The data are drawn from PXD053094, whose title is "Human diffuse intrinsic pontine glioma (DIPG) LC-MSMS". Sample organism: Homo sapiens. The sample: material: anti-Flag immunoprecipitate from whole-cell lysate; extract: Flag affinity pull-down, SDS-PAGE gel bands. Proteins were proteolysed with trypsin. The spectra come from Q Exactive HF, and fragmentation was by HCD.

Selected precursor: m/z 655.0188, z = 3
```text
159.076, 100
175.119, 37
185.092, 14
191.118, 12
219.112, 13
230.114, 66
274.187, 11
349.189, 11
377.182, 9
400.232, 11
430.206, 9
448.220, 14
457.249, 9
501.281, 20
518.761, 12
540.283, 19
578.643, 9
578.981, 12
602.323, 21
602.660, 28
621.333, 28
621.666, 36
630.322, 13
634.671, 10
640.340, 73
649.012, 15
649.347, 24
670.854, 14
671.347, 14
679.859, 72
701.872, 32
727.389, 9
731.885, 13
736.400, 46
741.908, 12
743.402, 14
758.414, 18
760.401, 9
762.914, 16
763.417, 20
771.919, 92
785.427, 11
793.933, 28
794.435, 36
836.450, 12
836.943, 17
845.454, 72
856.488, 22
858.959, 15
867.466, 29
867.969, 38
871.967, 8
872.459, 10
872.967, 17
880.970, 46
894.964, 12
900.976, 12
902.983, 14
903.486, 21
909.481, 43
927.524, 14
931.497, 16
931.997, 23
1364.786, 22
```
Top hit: unknown